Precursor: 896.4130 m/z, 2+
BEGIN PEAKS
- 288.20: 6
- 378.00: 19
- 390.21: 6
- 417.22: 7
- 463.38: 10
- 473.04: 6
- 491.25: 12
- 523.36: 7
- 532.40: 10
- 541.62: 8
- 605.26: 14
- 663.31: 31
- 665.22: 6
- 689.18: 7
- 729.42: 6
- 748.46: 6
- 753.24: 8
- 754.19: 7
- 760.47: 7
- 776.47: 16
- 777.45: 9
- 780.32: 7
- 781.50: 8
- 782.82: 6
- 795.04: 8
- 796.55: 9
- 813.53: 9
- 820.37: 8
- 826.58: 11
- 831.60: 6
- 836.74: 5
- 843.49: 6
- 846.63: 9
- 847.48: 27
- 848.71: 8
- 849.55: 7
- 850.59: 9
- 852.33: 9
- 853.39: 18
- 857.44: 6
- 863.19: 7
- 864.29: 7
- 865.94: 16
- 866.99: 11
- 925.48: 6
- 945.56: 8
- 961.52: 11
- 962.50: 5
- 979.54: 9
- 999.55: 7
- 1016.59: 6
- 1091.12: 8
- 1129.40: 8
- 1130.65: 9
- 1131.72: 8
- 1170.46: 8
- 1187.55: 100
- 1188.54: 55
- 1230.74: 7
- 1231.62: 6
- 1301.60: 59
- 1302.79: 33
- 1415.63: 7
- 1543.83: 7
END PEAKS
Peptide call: TM[Oxidation]EINPENAIMDELR
Confidence in the match: 99%
Modified residues: oxidation on M2
Molecular formula: C73H122N20O28S2
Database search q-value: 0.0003
Order taken from the database: T1-M2, E3-I4, P6-E7, L14-R15
Peak assignments: 288.20 y2, 417.22 y3, 532.40 y4, 663.31 y5, 776.47 y6, 847.48 y7, 961.52 y8, 1187.55 y10, 1301.60 y11, 1543.83 y13, 491.25 b4, 605.26 b5, 945.56 b8, 1016.59 b9, 1129.40 b10, 999.55 b9-NH3, 777.45 y6 M+1, 962.50 y8 M+1, 1188.54 y10 M+1, 1302.79 y11 M+1

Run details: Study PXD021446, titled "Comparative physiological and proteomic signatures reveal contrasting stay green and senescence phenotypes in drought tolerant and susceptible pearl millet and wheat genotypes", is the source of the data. The study covers Triticum aestivum and [Pennisetum] glaucum subsp. monodii. Sample conditions: extract: total protein, SDS-PAGE pre-fractionated, in-gel tryptic digest. Digestion of the proteins employed trypsin. Fragment spectra were generated by CID and measured on LTQ Orbitrap Elite. The fragment scans are low resolution (about ±0.5 m/z).